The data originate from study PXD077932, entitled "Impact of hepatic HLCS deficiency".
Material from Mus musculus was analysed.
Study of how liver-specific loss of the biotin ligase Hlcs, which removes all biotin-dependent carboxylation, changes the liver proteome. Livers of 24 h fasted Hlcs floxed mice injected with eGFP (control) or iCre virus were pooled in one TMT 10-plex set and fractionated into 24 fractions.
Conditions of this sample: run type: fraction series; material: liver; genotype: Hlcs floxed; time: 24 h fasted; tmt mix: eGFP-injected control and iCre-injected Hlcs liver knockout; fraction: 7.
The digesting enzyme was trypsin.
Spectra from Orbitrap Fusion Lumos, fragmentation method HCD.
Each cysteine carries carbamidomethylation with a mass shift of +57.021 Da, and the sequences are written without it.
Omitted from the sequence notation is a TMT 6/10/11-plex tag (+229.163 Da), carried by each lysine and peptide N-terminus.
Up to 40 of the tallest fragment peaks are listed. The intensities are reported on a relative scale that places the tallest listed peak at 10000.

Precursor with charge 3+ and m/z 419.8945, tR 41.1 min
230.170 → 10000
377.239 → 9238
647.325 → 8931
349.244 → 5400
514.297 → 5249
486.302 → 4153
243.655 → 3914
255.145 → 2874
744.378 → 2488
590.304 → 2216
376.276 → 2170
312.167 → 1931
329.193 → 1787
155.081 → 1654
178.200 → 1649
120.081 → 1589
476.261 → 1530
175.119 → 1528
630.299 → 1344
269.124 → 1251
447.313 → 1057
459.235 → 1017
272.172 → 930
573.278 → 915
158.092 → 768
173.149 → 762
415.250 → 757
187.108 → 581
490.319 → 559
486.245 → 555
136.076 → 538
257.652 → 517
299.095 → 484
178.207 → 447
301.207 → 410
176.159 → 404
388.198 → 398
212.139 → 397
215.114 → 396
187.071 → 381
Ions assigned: 175.119 is y1 +R | 272.172 is y2 +P | 329.193 is y3 +G | 476.261 is y4 +F | 590.304 is y5 +N | 647.325 is y6 +G | 744.378 is y7 +P | 377.239 is b1 +F | 514.297 is b2 +H | 257.652 is b2++ | 158.092 is y1-NH3 | 255.145 is y2-NH3 | 312.167 is y3-NH3 | 459.235 is y4-NH3 | 573.278 is y5-NH3 | 630.299 is y6-NH3 | 349.244 is a1 | 486.302 is a2 | 155.081 is PG internal | 269.124 is PGN internal | 120.081 is Imm-F | 230.170 is intact tag
Proposed sequence: FHPGNFGPR
Probability correct: 0.99
PTMs: only the fixed ones
Formula: C56[13C]4H85N16[15N]O13
Precursor mass error: -0.0 ppm
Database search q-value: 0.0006
Protein's organism: Mus musculus
Order not shown by the fragments: none